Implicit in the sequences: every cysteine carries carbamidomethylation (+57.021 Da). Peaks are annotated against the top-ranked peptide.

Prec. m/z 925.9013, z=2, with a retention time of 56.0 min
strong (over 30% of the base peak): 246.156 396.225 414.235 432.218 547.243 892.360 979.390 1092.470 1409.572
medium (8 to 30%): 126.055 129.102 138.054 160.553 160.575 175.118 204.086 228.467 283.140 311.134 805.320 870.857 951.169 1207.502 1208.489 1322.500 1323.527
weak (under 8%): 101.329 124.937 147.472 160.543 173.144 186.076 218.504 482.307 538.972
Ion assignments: y1 +R at 175.118, y2 +A at 246.156, y4 +GE at 432.218, y5 +D at 547.243, y7 +EE at 805.320, y8 +S at 892.360, y9 +S at 979.390, y10 +L at 1092.470, y11 +D at 1207.502, y13 +SD at 1409.572
Sequence: LGN[Deamidated]GVSDDLSSEEDGEAR - very likely
Mods: deamidation on N3; Precursor error: +3.6 ppm; Share of listed intensity explained: 59%; Bond coverage: 10 of 17; Protein: Protein PHTF1 (PHTF1, Q9UMS5); Location: 267-284

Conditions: The sample material stems from Homo sapiens. Sample conditions: material: ejaculated spermatozoa. Protein digestion was performed with trypsin. Precursors were fragmented using HCD.